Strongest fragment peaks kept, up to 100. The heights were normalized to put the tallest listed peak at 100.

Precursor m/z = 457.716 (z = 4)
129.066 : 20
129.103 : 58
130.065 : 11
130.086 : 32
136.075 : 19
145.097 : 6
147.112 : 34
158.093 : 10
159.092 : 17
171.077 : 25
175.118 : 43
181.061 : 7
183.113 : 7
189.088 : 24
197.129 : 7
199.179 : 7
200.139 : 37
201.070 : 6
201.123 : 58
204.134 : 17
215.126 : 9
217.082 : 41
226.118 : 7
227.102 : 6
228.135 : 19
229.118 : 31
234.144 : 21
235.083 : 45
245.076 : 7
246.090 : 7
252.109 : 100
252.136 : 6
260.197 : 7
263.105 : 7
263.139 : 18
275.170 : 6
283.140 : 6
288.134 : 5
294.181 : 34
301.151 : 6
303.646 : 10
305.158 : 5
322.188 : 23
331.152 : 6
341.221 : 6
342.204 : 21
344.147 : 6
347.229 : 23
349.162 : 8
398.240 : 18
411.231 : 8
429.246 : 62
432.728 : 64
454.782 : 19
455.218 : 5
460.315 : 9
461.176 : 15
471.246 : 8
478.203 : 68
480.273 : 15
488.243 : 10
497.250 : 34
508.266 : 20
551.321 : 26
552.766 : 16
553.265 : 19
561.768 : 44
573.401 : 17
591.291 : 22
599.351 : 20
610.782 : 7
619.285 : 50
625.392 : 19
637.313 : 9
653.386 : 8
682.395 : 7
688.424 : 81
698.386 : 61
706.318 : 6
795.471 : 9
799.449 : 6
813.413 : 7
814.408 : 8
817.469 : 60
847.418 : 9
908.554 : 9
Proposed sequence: NHPELDEEAREWFR
Confidence: firm
Modified residues: none
Formula: C80H114N24O26
Bonds covered: 11 of 13
Source protein: Arginine--tRNA ligase (argS, Q8DRW2)
Position in protein: 202-215
Taxon: Streptococcus mutans
Measured neutral mass: 1826.835 Da
Order taken from the database: N1-H2, A9-R10
Fragment matches: b2 252.11 | b4 478.20 | y6^2 432.73 | y9^2 619.29 | b2-17 235.08 | y8^2 561.77 | y1 175.12 | y7^2 497.25 | y2 322.19 | b5 591.29 | y3 508.27 | y8-17^2 553.27 | W immonium 159.09 | y8-18^2 552.77 | b4-17 461.18 | y7-18^2 488.24 | y1-17 158.09 | y4 637.31 | y6-17 847.42 | b3 349.16 | b6 706.32 | b3-18 331.15 | y2-17 305.16

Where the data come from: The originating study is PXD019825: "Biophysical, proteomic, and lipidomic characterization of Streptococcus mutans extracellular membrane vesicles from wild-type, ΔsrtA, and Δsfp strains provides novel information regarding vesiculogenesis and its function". The sample was sourced from Streptococcus mutans serotype C. Digestion enzyme: trypsin. Instrument | Q Exactive HF.